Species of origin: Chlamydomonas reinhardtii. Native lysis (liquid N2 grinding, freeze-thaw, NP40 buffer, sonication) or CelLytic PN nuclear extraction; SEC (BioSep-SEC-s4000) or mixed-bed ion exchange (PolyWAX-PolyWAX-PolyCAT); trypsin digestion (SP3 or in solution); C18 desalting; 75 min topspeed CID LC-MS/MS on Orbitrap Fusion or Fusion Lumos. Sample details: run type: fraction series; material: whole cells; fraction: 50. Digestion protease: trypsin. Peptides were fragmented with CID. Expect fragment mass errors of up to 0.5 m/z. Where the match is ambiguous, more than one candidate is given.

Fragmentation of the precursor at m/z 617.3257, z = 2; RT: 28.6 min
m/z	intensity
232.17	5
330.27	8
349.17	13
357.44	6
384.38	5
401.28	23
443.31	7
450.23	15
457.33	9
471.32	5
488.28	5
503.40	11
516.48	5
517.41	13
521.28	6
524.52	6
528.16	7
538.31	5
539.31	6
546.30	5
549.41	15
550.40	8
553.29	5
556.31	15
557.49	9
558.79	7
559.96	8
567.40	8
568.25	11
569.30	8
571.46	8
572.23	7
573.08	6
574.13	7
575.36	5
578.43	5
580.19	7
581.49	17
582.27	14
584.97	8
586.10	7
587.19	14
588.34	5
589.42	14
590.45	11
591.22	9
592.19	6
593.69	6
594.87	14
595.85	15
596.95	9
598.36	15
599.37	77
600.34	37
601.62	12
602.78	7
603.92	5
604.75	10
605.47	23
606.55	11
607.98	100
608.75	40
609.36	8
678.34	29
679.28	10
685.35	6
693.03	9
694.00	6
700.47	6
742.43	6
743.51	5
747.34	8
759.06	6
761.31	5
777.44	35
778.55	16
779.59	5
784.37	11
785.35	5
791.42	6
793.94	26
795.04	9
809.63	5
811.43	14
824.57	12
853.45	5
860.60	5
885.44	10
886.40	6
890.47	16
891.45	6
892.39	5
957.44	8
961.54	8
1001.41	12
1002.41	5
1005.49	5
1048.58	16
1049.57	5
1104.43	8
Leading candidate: GQSALVEVTSSR
How sure: secure, 99%
Runners-up: none close
Theoretical neutral mass: 1232.6361 Da; Precursor error: +0.6 ppm; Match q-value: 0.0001; Protein's organism: Chlamydomonas reinhardtii; Neutral mass: 1232.637 Da
Annotation:
  349.17 y3
  450.23 y4
  549.41 y5
  678.34 y6
  777.44 y7
  890.47 y8
  961.54 y9
  1048.58 y10
  457.33 b5
  556.31 b6
  685.35 b7
  784.37 b8
  885.44 b9
  538.31 b6-H2O
  539.31 b6-NH3
  607.98 parent-H2O(2+)
  679.28 y6 isotope
  778.55 y7 isotope
  785.35 b8 isotope
  886.40 b9 isotope
  891.45 y8 isotope
  1049.57 y10 isotope